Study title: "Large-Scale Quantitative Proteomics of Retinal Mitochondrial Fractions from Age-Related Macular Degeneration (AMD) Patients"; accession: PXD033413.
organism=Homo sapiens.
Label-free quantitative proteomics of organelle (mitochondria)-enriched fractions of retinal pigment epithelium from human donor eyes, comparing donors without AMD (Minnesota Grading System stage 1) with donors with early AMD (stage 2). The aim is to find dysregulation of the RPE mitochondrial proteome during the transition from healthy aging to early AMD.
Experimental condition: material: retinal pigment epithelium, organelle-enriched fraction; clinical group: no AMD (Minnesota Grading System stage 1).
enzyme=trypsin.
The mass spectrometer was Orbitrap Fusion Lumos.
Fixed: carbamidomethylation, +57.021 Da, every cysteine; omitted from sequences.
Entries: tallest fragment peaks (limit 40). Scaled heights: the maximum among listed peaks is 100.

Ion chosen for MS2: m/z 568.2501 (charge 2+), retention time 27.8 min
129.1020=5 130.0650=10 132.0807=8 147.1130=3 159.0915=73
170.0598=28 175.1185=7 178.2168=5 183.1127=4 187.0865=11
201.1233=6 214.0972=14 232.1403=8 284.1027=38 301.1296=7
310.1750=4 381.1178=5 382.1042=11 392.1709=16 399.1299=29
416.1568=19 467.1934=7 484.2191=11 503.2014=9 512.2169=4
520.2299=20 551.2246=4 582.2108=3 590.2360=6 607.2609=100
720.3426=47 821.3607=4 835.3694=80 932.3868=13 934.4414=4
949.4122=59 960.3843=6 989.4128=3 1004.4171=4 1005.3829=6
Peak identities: 147.1130 -> y1 +K; 720.3426 -> y6; 835.3694 -> y7 +D; 949.4122 -> y8 +N; 301.1296 -> b2 +WN; 416.1568 -> b3 +D; 129.1020 -> y1-H2O; 932.3868 -> y8-NH3; 284.1027 -> b2-NH3; 399.1299 -> b3-NH3; 503.2014 -> internal-DRAC; 159.0915 -> immonium W
Hits:
- WNDRACGEK 98%
Elemental formula: C46H70N16O16S | Calculated monoisotopic mass: 1134.4876 Da | Explained intensity: 55% | Backbone bonds with an ion: 4 of 8 | Protein match: Pulmonary surfactant-associated protein D (SFTPD, P35247) | Residues: 360-368 | Organism: Homo sapiens | Neutral mass: 1134.486 Da | Residues the ladder does not order: R4-E8